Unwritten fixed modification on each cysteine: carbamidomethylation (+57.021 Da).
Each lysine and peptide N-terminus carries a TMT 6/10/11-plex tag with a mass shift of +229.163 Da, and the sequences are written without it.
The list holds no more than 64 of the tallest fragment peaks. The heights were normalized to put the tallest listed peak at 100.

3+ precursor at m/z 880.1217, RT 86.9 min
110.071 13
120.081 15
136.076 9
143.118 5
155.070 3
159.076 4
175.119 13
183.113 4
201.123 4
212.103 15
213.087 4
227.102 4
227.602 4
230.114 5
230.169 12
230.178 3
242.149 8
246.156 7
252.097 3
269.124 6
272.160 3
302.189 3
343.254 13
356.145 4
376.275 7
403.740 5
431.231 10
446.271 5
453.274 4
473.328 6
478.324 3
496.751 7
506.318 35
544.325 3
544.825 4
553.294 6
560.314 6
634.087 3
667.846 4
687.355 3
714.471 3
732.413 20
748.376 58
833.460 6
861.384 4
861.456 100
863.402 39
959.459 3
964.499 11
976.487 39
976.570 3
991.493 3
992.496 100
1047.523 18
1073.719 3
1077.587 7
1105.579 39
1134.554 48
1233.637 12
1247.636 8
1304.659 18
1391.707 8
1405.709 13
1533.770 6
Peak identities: y1 175.119; y2 246.156; y4 446.271; y5 560.314; y7 748.376; y8 863.402; y9 976.487; y10 1047.523; y11 1134.554; y12 1247.636; y13 1304.659; y14 1405.709; y15 1533.770; b1 343.254; b2 506.318; b4 732.413; b5 861.456; b6 992.496; b7 1105.579; b8 1233.637; b10 1391.707; y9-NH3 959.459; a2 478.324; a5 833.460; a6 964.499; a7 1077.587; TG internal 159.076; IS-H2O internal 183.113; IS internal 201.123; QT-H2O internal 212.103; PE internal 227.102; QT internal 230.114; IQ internal 242.149; TGI internal 272.160; PEE internal 356.145; immonium Y 136.076; intact tag 230.169
Peptide: IYPEEMIQTGISAIDGMNSIAR, near certain
Elemental formula: C111[13C]4H189N28[15N]O37S2; Monoisotopic mass: 2637.3345 Da; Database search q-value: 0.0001; Taxon: Mus musculus

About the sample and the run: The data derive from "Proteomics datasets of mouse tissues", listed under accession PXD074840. The analysed material came from Mus musculus. Sample details: strain: C57BL/6N; sex: male and female mixed in TMT set. The protease here was trypsin. Mass spectrometer Orbitrap Exploris 240, fragmentation HCD.